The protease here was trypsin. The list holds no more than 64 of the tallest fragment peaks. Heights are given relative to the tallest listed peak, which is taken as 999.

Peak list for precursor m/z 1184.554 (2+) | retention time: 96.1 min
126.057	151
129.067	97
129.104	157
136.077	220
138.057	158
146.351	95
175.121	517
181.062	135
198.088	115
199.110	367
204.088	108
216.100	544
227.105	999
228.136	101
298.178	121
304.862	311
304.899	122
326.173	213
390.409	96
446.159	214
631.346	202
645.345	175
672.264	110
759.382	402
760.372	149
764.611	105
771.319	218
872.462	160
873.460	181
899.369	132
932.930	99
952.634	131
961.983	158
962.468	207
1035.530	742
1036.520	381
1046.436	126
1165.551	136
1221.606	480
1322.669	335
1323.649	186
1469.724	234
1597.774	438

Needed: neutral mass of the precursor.
Neutral mass: 2367.093 Da; formula: (m/z − 1.00728) × 2.

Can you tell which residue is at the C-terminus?
It is arginine (R).

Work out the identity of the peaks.
175.12 [y1], 645.35 [y5], 759.38 [y6], 872.46 [y7], 1035.53 [y8], 1221.61 [y9], 1322.67 [y10], 1469.72 [y11], 1597.77 [y12], 961.98 [y15(2+)], 216.10 [b2], 446.16 [b4], 672.26 [b6], 771.32 [b7], 899.37 [b8], 1046.44 [b9], 198.09 [b2-18], 199.11 [PE-28 internal], 227.11 [PE internal], 228.14 [VQ internal], 326.17 [PEV internal], 136.08 [imm Y]

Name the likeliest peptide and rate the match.
SQDDPEVQFTWYINNEQVR
Confidence: firm, 99%